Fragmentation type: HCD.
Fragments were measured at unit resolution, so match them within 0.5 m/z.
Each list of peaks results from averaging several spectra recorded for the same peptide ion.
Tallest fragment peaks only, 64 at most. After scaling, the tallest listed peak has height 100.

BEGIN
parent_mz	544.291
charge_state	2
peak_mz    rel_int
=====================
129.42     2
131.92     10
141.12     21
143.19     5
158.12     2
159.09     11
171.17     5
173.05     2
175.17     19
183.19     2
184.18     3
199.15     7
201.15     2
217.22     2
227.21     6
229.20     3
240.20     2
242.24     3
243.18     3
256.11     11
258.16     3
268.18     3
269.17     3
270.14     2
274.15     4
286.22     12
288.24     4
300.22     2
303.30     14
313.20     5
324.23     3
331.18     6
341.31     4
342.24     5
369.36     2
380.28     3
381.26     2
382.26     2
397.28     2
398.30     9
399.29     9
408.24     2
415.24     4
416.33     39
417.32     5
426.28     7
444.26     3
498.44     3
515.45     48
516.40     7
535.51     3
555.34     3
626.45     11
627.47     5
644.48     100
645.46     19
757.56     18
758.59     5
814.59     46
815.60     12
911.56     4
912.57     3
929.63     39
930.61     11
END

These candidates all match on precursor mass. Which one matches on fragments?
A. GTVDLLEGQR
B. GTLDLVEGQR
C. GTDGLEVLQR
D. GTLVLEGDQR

Select C (GTDGLEVLQR). Number of matched b and y ions: 7 for A, 6 for B, 12 for C and 6 for D.

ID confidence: 99%
Interpreted peaks:
175.17,y1
303.30,y2
416.33,y3
515.45,y4
644.48,y5
757.56,y6
814.59,y7
929.63,y8
159.09,b2
274.15,b3
331.18,b4
444.26,b5
286.22,y2-NH3
398.30,y3-H2O
399.29,y3-NH3
498.44,y4-NH3
626.45,y5-H2O
911.56,y8-H2O
141.12,b2-H2O
256.11,b3-H2O
313.20,b4-H2O
426.28,b5-H2O
555.34,b6-H2O
535.51,prec-H2O²⁺
417.32,y3 iso1
516.40,y4 iso1
645.46,y5 iso1
758.59,y6 iso1
815.60,y7 iso1
930.61,y8 iso1